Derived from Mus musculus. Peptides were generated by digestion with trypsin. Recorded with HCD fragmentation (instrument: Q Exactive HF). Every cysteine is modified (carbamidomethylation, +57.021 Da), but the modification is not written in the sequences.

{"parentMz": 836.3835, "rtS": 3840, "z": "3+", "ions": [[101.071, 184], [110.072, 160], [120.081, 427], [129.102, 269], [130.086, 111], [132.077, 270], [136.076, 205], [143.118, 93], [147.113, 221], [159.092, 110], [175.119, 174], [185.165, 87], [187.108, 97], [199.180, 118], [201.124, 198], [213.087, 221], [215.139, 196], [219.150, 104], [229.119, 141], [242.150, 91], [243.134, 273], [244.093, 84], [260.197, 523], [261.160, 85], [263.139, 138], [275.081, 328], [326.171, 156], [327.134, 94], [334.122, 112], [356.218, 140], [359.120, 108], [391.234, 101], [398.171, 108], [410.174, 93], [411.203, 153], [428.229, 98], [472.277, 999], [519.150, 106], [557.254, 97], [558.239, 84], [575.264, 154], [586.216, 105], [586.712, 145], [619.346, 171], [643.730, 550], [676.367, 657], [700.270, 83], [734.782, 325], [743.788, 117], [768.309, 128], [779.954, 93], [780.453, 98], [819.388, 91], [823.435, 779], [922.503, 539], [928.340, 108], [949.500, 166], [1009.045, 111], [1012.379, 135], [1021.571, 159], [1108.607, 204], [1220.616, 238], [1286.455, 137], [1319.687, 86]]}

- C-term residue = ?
  K, lysine.

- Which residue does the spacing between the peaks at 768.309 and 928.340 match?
  That is a gap of 160.031, so it matches cysteine (C) with carbamidomethylation (residue mass 160.031).

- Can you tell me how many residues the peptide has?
  Number of residues: 22.

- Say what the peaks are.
  y1 (147.113) | y2 (260.197) | y4 (472.277) | y5 (619.346) | y6 (676.367) | y7 (823.435) | y8 (922.503) | y9 (1021.571) | y10 (1108.607) | b2 (275.081) | b7 (768.309) | b8 (928.340) | b10++ (586.216) | b11 (1286.455) | b11++ (643.730) | b12++ (700.270) | b13++ (743.788) | y1-H2O (129.102) | y1-NH3 (130.086) | y12-NH3 (1319.687) | b13-H2O++ (734.782) | int SV (187.108) | int LS (201.124) | int PD (213.087) | int DL (229.119) | int QD (244.093) | int PDL (326.171) | int QDD (359.120) | int CQDD (519.150) | imm. Q (101.071) | imm. H (110.072) | imm. F (120.081) | b10++ isotope (586.712)

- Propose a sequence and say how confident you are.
  NCGADHICQDDLSVVFGFPDLK (99%)

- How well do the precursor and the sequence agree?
  From the calculated m/z, 836.3825, an error of +1.2 ppm follows.

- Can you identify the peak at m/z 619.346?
  The m/z 619.346 peak is y5, meaning the last 5 residues (FPDLK), charge 1+.